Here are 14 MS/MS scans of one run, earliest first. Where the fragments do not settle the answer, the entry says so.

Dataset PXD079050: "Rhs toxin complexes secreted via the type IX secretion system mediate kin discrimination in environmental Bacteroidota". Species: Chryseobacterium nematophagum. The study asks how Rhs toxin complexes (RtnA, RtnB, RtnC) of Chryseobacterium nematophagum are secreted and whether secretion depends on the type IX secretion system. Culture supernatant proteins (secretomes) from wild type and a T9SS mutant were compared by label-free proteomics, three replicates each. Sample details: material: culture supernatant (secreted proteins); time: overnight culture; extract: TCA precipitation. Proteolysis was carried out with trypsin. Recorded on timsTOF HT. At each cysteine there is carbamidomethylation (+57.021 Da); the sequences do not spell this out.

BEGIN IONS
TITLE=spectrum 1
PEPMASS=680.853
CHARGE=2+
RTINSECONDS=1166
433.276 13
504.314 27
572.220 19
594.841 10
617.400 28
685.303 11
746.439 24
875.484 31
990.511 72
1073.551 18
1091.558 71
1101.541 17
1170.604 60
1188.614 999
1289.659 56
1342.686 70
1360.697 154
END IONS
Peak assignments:
y4 433.28
y5 +A 504.31
y6 +I 617.40
y7 +E 746.44
y8 +E 875.48
y9 +D 990.51
y10 +T 1091.56
y11 +P 1188.61
y12 +T 1289.66
y10-H2O 1073.55
y11-H2O 1170.60
precursor 1360.70
int(PTDEE) 572.22
int(PTDEEI) 685.30
Candidate peptides:
1. ATPTDEEIATGKK, 99%

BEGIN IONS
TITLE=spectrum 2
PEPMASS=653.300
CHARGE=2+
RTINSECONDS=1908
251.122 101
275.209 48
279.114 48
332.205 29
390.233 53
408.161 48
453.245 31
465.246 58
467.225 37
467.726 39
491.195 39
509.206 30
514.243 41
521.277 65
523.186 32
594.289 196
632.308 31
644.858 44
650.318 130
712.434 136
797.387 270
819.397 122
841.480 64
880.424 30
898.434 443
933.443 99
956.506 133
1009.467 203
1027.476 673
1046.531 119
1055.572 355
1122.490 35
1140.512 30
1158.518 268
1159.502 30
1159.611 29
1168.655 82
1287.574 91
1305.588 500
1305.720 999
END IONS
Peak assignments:
y2 +KK 275.21
y3 +D 390.23
y4 +M 521.28
y5 +E 650.32
y6 +F 797.39
y7 +T 898.43
y8 +E 1027.48
y8 2+ 514.24
y9 +M 1158.52
b2 +FM 279.11
b3 +E 408.16
b4 +T 509.21
y5-H2O 632.31
y7-H2O 880.42
y8-H2O 1009.47
y9-H2O 1140.51
b4-H2O 491.20
a2 251.12
precursor 1305.59
int(FEMD) 523.19
Candidate peptides:
1. FMETFEMDKK, 99%
Another precursor seems to contribute: HLVDEPQNLIK/2 at m/z 653.36, with b4 465.25, b5 594.29, y6 712.43, b7 819.40, y7 841.48, b8 933.44, y8 956.51, b9 1046.53, y9 1055.57, b10 1159.61, y10 1168.66

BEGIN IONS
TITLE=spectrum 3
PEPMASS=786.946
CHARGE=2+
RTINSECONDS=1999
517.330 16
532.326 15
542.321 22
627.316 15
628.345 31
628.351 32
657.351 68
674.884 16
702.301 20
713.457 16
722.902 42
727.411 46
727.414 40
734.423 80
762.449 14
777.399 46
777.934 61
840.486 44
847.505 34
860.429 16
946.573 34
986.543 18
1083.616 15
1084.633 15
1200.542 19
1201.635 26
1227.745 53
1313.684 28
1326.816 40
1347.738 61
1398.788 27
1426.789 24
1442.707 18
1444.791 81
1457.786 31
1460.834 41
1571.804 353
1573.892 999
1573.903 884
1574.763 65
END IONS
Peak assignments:
y4 517.33
y6 +PV 713.46
y11 1227.75
y12 +V 1326.82
b8 860.43
b12 1313.68
b12 2+ 657.35
b13 +L 1426.79
a13 1398.79
precursor-H2O 2+ 777.93
Candidate peptides:
1. DMVGSITRPVKELK, 90%

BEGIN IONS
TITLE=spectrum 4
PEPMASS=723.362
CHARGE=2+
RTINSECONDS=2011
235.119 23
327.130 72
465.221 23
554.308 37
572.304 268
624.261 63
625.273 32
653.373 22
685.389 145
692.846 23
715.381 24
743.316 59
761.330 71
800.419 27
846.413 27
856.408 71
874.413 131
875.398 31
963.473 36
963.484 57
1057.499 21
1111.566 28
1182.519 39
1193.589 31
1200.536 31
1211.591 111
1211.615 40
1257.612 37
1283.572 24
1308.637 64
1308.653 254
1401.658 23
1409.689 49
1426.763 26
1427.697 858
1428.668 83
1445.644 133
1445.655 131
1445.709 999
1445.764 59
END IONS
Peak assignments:
y5 572.30
y6 +I 685.39
y7 +D 800.42
y8 +Y 963.47
y10 +TF 1211.59
y11 +P 1308.65
b2 +HP 235.12
b6 761.33
b7 +I 874.41
b10 +PND 1200.54
y10-H2O 1193.59
b4-H2O 465.22
b6-H2O 743.32
b7-H2O 856.41
b10-H2O 1182.52
a7 846.41
precursor 1445.71
int(PND) 327.13
Candidate peptides:
1. HPTFYDIPNDVK, 99%

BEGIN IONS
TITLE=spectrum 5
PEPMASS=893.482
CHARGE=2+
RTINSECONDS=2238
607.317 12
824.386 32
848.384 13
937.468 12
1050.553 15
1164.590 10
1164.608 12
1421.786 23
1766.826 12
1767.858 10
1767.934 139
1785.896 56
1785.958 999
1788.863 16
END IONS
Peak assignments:
y5 607.32
b12 1421.79
precursor 1785.96
Candidate peptides:
1. QNTEILRPQVLEMSK, 60%
Another precursor seems to contribute: AAEEGYNLIM(ox)TSDNLK/2 at m/z 892.93, with y7 824.39, b8 848.38, y8 937.47, y9 1050.55, y10 1164.59

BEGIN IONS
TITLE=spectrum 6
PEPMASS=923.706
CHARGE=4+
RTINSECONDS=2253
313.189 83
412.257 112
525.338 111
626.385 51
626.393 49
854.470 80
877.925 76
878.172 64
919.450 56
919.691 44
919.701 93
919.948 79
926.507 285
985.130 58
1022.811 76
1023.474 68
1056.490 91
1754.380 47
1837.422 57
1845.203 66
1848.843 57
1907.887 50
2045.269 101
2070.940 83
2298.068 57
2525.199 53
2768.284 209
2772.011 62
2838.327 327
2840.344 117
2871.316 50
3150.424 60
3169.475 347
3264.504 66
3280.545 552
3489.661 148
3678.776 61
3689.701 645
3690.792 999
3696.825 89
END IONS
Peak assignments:
y18 1907.89
y19 +Y 2070.94
y21 +NI 2298.07
y23 +NI 2525.20
y26 +PDT 2838.33
y28 3+ +NN 1022.81
y29 3+ +T 1056.49
y30 +L 3280.55
b3 +LAQ 313.19
b4 +V 412.26
b5 +L 525.34
b6 +T 626.39
b8 +NN 854.47
y29-NH3 3150.42
y32-H2O 3489.66
precursor-NH3 4+ 919.45
precursor-NH3 4+ M+1 919.70
precursor-NH3 4+ M+2 919.95
Candidate peptides:
1. LAQVLTNNPDTNINIYGHTDGKGSDAYNQTLSEK, 90%

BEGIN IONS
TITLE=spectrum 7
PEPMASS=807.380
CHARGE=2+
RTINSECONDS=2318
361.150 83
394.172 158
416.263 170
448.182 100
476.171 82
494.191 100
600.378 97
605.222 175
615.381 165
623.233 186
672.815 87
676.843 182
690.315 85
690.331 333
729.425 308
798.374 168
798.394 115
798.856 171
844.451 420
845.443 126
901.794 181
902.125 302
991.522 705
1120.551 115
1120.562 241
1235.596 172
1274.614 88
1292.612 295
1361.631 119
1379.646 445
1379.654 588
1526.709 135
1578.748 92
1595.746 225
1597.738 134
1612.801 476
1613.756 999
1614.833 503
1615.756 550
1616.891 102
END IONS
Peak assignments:
y5 615.38
y6 +N 729.43
y7 +D 844.45
y8 +F 991.52
y9 +E 1120.56
y10 +D 1235.60
y11 +G 1292.61
y12 +S 1379.65
y12 2+ 690.33
y13 +F 1526.71
b5 494.19
b6 +E 623.23
y11-H2O 1274.61
y12-H2O 1361.63
b4-H2O 361.15
b5-H2O 476.17
b6-H2O 605.22
precursor-H2O 2+ 798.37
precursor-NH3 2+ 798.86
precursor 1613.76
Candidate peptides:
1. SFSGDEFDNQNLIK, 99%

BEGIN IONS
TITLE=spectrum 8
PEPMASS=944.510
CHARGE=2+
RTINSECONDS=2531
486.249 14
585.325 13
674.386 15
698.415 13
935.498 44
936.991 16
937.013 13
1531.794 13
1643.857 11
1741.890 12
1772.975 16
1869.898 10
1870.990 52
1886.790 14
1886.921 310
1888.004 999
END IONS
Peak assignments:
y5 674.39
y12 1531.79
y14 +KL 1772.98
b4 486.25
b5 +V 585.33
b6 +L 698.42
b14 1741.89
precursor-H2O 2+ 935.50
precursor 1888.00
Candidate peptides:
1. DKLEVLNNCKLDLWK, 90%

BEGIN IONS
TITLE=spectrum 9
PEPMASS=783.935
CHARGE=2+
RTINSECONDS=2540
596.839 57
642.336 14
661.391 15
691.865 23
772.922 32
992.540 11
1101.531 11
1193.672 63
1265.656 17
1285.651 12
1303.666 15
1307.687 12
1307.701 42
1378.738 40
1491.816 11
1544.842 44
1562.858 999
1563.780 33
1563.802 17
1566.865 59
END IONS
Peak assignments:
y8 992.54
y10 2+ +QY 642.34
y11 2+ +V 691.87
y10-H2O 1265.66
Candidate peptides:
1. ALVQYFLDKNIDK, 90%

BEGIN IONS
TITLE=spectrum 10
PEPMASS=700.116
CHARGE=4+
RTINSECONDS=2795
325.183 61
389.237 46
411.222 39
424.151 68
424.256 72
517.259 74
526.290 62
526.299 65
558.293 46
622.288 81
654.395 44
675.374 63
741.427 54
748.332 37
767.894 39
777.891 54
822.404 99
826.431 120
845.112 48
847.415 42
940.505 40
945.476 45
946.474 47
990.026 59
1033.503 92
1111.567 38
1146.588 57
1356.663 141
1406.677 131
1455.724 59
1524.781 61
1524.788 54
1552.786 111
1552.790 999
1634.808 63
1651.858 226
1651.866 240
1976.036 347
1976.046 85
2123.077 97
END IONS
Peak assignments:
y3 +LEK 389.24
y4 +H 526.30
y5 +K 654.40
y6 +S 741.43
y11 1356.66
y12 +V 1455.72
y13 +P 1552.79
y14 +V 1651.86
y14 2+ 826.43
y17 +PNI 1976.04
y18 +M(ox) 2123.08
b6 675.37
b7 +M(ox) 822.40
b9 +PN 1033.50
b10 +I 1146.59
y13-H2O 2+ 767.89
int(EFM(ox)) 424.15
int(PNIV) 424.26
Candidate peptides:
1. VTVVEFM(ox)PNIVPVEDEEISKHLEK, 90%

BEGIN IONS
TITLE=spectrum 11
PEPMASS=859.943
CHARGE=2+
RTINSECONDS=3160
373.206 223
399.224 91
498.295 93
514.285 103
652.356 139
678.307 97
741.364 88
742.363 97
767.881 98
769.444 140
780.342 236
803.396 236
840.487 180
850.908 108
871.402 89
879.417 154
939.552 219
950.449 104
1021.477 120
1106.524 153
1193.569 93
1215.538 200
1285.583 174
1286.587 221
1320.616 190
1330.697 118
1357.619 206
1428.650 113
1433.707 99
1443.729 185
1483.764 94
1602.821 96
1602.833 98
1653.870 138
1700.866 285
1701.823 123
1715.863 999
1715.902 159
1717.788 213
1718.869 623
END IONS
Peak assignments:
y3 +PEK 373.21
y7 803.40
y10 +M(ox)GV 1106.52
y12 +DV 1320.62
y13 +L 1433.71
y14 2+ +T 767.88
b5 514.29
b14 1443.73
precursor 1718.87
Candidate peptides:
1. IATLDVM(ox)GVLDAMPEK, 95%

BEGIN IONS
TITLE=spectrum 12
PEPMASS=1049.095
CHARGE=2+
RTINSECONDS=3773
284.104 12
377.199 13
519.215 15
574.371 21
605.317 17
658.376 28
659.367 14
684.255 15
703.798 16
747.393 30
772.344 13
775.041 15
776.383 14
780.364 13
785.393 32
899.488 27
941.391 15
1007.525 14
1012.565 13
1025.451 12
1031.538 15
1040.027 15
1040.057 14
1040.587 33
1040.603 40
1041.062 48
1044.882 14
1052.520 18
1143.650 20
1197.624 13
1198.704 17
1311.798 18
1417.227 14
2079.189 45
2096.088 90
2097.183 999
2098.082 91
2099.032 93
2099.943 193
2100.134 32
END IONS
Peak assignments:
y11 1198.70
y12 +L 1311.80
b8 899.49
precursor-NH3 2+ 1040.59
precursor 2097.18
Candidate peptides:
1. EVSKENVLGINIIDLLAEK, 60%

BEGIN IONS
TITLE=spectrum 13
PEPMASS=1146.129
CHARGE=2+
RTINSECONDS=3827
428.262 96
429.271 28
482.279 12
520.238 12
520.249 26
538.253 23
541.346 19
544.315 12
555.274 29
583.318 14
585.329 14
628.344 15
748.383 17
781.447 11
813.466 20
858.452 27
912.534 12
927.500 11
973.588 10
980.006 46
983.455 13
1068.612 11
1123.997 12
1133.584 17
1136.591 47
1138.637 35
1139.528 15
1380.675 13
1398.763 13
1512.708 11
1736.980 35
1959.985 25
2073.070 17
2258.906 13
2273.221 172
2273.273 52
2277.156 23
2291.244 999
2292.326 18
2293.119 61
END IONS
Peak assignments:
y4 428.26
y5 +I 541.35
y8 +DAM 858.45
y14 1398.76
y17 +PLQ 1736.98
b5 555.27
b5-NH3 538.25
b7-NH3 748.38
b11-NH3 1133.58
precursor 2291.24
Candidate peptides:
1. QPVTEPLQSGIVAIDAMIPVGR, 60%

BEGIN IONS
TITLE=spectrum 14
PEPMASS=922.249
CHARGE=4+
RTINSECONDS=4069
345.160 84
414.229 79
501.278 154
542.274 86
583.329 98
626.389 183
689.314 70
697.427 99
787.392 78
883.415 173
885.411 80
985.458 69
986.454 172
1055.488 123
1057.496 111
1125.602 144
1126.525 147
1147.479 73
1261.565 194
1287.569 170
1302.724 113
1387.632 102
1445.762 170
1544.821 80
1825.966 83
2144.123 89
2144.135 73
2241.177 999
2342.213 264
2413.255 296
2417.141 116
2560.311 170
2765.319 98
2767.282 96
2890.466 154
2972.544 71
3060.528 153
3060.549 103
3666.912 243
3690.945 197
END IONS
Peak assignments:
y19 2144.12
y20 +P 2241.18
y21 +T 2342.21
y22 +A 2413.26
y23 +F 2560.31
y26 +DNT 2890.47
y28 +AV 3060.55
b4 414.23
b6 +LV 626.39
b7 +A 697.43
b14 1445.76
Candidate peptides:
1. GKDILVAVDNTFATPYIQRPIDLGADIVM(ox)HSATK, 90%